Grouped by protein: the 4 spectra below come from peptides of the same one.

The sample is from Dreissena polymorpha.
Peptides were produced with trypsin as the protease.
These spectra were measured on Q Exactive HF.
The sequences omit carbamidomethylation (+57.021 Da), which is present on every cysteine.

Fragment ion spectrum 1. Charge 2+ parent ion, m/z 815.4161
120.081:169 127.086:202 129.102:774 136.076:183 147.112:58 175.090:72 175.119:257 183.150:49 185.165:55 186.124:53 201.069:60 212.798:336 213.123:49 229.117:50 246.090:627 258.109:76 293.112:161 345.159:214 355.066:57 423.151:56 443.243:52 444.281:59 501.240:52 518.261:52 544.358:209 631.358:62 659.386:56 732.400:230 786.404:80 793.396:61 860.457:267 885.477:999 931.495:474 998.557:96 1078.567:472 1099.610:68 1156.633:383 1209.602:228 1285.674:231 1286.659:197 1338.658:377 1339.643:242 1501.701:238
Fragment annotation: 175.12 y1 +R, 544.36 y4 +LKQ, 659.39 y5 +D, 885.48 y7 +PE, 443.24 y7++, 998.56 y8 +L, 1099.61 y9 +T, 1156.63 y10 +G, 1285.67 y11 +E, 246.09 b2 +MN, 345.16 b3 +V
Proposed peptide: MNVEGTLPEDLKQR, 99%

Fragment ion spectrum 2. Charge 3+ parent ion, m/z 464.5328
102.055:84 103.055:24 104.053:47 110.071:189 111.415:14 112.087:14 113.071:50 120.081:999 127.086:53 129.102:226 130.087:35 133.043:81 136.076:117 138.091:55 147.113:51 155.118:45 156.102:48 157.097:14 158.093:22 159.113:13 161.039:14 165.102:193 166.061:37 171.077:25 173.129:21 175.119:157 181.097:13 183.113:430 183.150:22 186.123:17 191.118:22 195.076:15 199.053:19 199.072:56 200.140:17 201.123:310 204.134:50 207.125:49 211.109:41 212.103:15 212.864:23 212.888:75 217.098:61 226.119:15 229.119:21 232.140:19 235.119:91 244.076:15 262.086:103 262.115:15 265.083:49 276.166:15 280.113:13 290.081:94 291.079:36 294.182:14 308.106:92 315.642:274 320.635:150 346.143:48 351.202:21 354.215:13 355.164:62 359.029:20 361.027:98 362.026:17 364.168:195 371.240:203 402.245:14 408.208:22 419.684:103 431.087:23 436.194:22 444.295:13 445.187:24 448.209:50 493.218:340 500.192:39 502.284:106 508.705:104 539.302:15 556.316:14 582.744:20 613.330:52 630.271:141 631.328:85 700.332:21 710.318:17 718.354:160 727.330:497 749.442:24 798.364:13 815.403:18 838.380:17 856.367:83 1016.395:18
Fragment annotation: 175.12 y1 +R, 276.17 y2 +T, 436.19 y3 +C, 493.22 y4 +G, 630.27 y5 +H, 315.64 y5++, 727.33 y6 +P, 364.17 y6++, 856.37 y7 +E, 1016.40 y8 +C, 508.71 y8++, 229.12 b2 +EV, 158.09 y1-NH3, 355.16 y6-H2O++, 419.68 y7-H2O++, 500.19 y8-NH3++, 211.11 b2-H2O, 102.06 a1, 201.12 a2, 207.13 internal PH-CO, 235.12 internal PH, 244.08 internal CT-H2O, 262.09 internal CT, 280.11 internal FC-CO, 290.08 internal CE, 308.11 internal FC, 110.07 imm H, 112.09 imm R-NH3, 120.08 imm F, 133.04 imm C(cam)
Proposed peptide: EVFCEPHGCTR, 99%

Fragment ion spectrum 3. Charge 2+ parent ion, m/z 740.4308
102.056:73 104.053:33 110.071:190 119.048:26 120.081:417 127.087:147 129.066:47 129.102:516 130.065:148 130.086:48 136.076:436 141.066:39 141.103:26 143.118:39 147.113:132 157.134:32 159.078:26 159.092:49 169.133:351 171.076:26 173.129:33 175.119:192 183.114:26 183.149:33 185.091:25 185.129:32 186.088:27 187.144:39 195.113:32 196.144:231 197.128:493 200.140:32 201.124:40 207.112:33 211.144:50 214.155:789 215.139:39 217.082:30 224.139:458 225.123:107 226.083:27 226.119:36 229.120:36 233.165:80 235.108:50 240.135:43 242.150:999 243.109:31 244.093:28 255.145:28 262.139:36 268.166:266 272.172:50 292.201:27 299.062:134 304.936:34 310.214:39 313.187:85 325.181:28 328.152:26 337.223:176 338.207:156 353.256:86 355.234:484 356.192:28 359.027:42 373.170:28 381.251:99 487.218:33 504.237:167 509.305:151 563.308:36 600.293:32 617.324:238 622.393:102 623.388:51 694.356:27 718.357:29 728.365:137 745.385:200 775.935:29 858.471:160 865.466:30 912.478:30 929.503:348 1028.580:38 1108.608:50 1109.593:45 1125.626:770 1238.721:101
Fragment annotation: 147.11 y1 +K, 262.14 y2 +D, 504.24 y4 +NQ, 617.32 y5 +L, 745.39 y6 +Q, 858.47 y7 +I, 929.50 y8 +A, 1028.58 y9 +V, 1125.63 y10 +P, 563.31 y10++, 1238.72 y11 +I, 242.15 b2 +QL, 355.23 b3 +I, 622.39 b6 +PVA, 129.10 y1-H2O, 130.09 y1-NH3, 373.17 y3-NH3, 487.22 y4-NH3, 600.29 y5-NH3, 728.37 y6-NH3, 912.48 y8-NH3, 1108.61 y10-NH3, 224.14 b2-H2O, 225.12 b2-NH3, 337.22 b3-H2O, 338.21 b3-NH3, 214.16 a2, 157.13 internal AI-CO, 169.13 internal PV-CO, 183.15 internal IP-CO, 185.13 internal AI, 197.13 internal PV, 211.14 internal IP, 243.11 internal NQ, 244.09 internal QD, 268.17 internal PVA, 310.21 internal IPV, 313.19 internal AIQ, 356.19 internal QLN, 381.25 internal IPVA, 509.31 internal PVAIQ
Proposed peptide: QLIPVAIQLNQDK, 99%

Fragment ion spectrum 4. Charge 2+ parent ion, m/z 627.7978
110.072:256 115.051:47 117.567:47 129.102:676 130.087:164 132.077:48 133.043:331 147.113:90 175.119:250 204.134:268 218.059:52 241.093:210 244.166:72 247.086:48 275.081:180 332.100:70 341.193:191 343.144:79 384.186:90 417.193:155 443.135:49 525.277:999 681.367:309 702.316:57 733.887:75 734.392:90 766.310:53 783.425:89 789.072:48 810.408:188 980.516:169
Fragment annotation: 147.11 y1 +K, 204.13 y2 +G, 341.19 y3 +H, 525.28 y5 +PS, 681.37 y7 +GV, 810.41 y8 +E, 980.52 y10 +GL, 115.05 b2 +GG, 275.08 b3 +C, 332.10 b4 +G, 129.10 y1-H2O, 130.09 y1-NH3, 247.09 a3, 218.06 internal GC, 110.07 imm H, 133.04 imm C(cam)
Proposed peptide: GGCGLEGVPSHGK, 99%

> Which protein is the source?
Uncharacterized protein (DPMN_159604, A0A9D4IQV8).

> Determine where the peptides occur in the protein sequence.
EVFCEPHGCTR (211-221), QLIPVAIQLNQDK (309-321), MNVEGTLPEDLKQR (435-448), GGCGLEGVPSHGK (510-522).

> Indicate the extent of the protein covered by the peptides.
The sequence coverage is 51 of 665 residues, equal to 8%.